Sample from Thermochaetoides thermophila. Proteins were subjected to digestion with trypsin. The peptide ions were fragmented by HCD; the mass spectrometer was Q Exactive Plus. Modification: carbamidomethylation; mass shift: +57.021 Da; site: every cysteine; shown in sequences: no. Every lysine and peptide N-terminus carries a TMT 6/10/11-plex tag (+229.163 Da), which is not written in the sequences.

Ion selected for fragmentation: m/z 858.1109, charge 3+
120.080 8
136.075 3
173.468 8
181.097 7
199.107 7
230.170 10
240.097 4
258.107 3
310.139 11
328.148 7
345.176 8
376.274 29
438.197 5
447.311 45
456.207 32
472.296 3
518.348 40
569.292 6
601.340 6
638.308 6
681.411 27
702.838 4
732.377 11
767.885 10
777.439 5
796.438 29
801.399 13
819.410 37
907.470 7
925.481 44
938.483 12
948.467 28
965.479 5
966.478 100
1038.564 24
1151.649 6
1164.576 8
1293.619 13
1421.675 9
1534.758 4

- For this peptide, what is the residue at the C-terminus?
  That is lysine (K).

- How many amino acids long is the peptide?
  The peptide is 18 residues long.

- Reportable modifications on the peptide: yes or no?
  Negative.

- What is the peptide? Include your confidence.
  {"LEEMSFPTEQLIEDYAAK": "99%"}

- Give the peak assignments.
  966.478 [b6]; 447.311 [y2]; 925.481 [y6]; 518.348 [y3]; 819.410 [b5]; 456.207 [internal-PTEQ]; 376.274 [y1]; 796.438 [y5]; 948.467 [b6-H2O]; 681.411 [y4]; 1038.564 [y7]; 1293.619 [b9]; 801.399 [b5-H2O]; 938.483 [a6]; 732.377 [b4]; 310.139 [internal-PTE-H2O]; 230.170 [cleaved tag]; 1421.675 [b10]; 120.080 [imm. F]; 1164.576 [b8]; 181.097 [internal-PT-H2O]; 199.107 [internal-PT]; 328.148 [internal-PTE]; 907.470 [y6-H2O]; 1151.649 [y8]; 601.340 [b3]; 569.292 [internal-PTEQL]; 1534.758 [b11]; 240.097 [internal-EQ-H2O]; 258.107 [internal-EQ]; 136.075 [imm. Y]; 472.296 [b2]